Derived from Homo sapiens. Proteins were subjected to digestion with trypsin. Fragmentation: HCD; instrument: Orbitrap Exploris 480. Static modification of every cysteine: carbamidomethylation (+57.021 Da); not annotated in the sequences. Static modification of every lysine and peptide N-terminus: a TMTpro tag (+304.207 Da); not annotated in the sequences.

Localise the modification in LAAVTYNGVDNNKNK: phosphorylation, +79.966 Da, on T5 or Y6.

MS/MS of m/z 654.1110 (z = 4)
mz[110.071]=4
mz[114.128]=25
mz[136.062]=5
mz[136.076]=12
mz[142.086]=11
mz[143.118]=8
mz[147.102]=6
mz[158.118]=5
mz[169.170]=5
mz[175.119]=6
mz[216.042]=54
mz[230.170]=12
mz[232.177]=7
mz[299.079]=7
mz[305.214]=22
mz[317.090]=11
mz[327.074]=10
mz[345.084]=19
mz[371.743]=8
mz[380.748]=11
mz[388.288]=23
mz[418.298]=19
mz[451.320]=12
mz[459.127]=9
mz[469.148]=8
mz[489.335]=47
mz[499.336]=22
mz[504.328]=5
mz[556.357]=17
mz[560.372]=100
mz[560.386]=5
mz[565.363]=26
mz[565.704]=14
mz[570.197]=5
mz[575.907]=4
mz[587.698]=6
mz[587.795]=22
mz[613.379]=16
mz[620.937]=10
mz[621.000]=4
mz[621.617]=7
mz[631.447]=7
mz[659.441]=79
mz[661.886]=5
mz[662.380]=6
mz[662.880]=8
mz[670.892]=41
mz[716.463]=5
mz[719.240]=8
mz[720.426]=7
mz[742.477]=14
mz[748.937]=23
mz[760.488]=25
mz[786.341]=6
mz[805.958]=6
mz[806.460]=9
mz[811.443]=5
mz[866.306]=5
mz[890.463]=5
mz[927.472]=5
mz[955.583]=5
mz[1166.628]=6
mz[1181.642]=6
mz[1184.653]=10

It is Y6, and not T5, that fits b5 at 760.488 and y10(2+) at 927.472. The modification is located at Y6, i.e. LAAVTY[Phospho]NGVDNNKNK.

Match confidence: 99%
Peak assignments: Y immonium 136.076, Y(ph) immonium 216.042, intact tag 305.214, int. TY[Phospho]-CO 317.090, int. TY[Phospho]-H2O 327.074, int. TY[Phospho] 345.084, b1 418.298, y1 451.320, int. TY[Phospho]N 459.127, b2 489.335, y3(2+) 499.336, y4(2+) 556.357, b3 560.372, y2 565.363, y5(2+) 613.379, a4 631.447, b4 659.441, y6-H2O(2+) 661.886, y6-NH3(2+) 662.380, y6-NH3(2+) iso1 662.880, y6(2+) 670.892, y7(2+) 720.426, b5-H2O 742.477, y8(2+) 748.937, b5 760.488, y9(2+) 805.958, y9(2+) iso1 806.460, y10(2+) 927.472